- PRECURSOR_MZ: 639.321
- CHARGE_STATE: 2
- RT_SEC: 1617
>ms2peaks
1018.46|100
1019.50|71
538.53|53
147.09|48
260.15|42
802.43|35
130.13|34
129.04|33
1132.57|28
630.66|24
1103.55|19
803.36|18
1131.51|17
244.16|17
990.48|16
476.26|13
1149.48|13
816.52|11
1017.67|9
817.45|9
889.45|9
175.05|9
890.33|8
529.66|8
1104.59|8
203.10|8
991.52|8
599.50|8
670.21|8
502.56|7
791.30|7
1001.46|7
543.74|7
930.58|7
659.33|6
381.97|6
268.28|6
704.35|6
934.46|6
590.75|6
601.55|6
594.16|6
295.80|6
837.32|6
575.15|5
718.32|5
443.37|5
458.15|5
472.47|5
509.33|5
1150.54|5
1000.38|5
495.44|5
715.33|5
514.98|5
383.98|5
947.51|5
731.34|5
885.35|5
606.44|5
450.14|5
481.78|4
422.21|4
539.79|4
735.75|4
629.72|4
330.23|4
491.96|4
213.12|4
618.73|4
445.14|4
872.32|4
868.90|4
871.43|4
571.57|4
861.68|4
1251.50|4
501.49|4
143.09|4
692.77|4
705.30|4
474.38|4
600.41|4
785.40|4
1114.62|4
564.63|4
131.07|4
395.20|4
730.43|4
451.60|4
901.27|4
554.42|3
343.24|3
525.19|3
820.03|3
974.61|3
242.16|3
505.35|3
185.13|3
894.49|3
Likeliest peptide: SDQSRLDSELK - fairly high or QMNC[+57.0215]NLKELK - very low
More than one sequence is compatible with the scan.
Intensity explained: 54% | Order not fixed by the main ion series: S1-D2, S4-R5, L6-D7
Peak assignments under the best match:
147.09 → y1+
260.15 → y2+
476.26 → y4+
704.35 → y6+
947.51 → y8+
538.53 → y9++
203.10 → b2+
802.43 → b7+
889.45 → b8+
1018.46 → b9+
1131.51 → b10+
129.04 → y1-H2O+
242.16 → y2-H2O+
185.13 → b2-H2O+
670.21 → b6-NH3+
785.40 → b7-NH3+
871.43 → b8-H2O+
872.32 → b8-NH3+
1000.38 → b9-H2O+
1001.46 → b9-NH3+
175.05 → a2+
659.33 → a6+
990.48 → a9+
1103.55 → a10+
803.36 → b7+ M+1
1019.50 → b9+ M+1

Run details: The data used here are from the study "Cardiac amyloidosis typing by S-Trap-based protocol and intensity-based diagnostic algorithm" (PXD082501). The sample derives from Homo sapiens. Experimental condition: material: endomyocardial biopsy, amyloid-rich microdissected area; clinical group: cardiac amyloidosis; extract: S-Trap tryptic digest. For digestion, trypsin was used. Instrument: Orbitrap Fusion; fragmentation: HCD. Fragment tolerance: 0.5 m/z.